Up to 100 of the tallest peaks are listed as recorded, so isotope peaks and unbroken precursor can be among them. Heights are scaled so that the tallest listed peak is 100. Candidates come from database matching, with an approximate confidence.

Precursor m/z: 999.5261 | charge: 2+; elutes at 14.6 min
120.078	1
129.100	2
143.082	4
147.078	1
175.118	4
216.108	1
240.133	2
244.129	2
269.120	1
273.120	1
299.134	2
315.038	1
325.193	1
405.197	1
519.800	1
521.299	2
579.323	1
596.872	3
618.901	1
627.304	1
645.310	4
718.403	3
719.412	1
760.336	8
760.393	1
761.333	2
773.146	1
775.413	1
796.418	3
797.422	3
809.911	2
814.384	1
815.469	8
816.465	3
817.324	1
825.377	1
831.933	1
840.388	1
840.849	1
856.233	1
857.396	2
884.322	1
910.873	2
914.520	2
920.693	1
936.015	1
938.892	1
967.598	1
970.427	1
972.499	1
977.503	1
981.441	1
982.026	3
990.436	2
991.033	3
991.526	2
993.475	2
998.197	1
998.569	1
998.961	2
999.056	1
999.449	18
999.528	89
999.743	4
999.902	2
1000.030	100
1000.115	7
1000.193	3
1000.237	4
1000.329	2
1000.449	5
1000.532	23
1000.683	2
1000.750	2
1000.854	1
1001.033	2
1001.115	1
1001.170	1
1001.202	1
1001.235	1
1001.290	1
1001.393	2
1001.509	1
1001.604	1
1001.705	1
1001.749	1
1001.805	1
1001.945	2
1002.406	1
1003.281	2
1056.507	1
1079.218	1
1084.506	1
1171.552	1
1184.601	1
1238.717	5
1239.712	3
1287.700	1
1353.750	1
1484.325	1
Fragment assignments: y1 (175.118), y7 (815.469), y11 (1238.717), y12 (1353.750), b2 (143.082), b7 (645.310), b8 (760.336), b9 (857.396), y14-NH3^2+ (797.422), b4-H2O (269.120), b7-H2O (627.304), precursor^2+ (999.528), b8 iso1 (761.333), y7 iso1 (816.465), precursor^2+ iso1 (1000.030), y11 iso1 (1239.712)
Match: AASGTKEDPNLVPSITNKR [strong]
Modifications: none; Molecular formula: C84H144N26O30; Calculated monoisotopic mass: 1997.0542 Da; Precursor mass error: -8.3 ppm; Share of listed intensity explained: 59%; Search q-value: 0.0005

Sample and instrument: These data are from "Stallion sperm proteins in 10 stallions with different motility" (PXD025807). organism=Equus caballus. Recorded for this sample: material: spermatozoa; method: reversed-phase UHPLC, positive ESI, Q-TOF, auto MS/MS, label-free. Proteolysis was carried out with trypsin. Fragmentation method: CID.